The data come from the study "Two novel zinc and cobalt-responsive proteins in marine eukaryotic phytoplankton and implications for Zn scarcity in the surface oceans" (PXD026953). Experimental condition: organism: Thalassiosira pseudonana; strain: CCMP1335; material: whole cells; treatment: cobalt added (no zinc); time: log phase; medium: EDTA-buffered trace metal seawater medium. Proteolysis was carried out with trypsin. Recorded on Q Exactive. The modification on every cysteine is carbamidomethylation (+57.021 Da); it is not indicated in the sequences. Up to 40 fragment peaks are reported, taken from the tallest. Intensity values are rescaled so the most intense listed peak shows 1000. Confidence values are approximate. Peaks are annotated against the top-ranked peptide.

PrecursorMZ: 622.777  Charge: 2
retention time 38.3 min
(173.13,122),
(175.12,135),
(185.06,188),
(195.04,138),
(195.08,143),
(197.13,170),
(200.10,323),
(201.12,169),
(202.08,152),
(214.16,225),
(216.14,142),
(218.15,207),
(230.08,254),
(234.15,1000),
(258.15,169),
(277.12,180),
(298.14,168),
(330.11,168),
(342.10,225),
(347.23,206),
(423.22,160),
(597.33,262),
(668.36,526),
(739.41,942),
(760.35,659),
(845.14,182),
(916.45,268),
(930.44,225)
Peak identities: 234.15 = y2 +SK, 347.23 = y3 +I, 597.33 = y5 +SY, 668.36 = y6 +A, 739.41 = y7 +A, 230.08 = b2 +DN, 216.14 = y2-H2O, 342.10 = b3-NH3, 202.08 = a2, 173.13 = internal-IS-CO, 201.12 = internal-IS
Rank 1: DNEM[+15.9949]AASYISK
Posterior probability: 0.99
Other contenders: nothing close
Modified residues: oxidation on M4
Chemical formula: C51H81N13O21S
Calculated monoisotopic mass: 1243.5391 Da
Bonds covered: 6 of 10
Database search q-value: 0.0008
Source protein: NAD(P)-binding domain-containing protein (THAPSDRAFT_269557, B8LBQ0)
Measured neutral mass: 1243.539 Da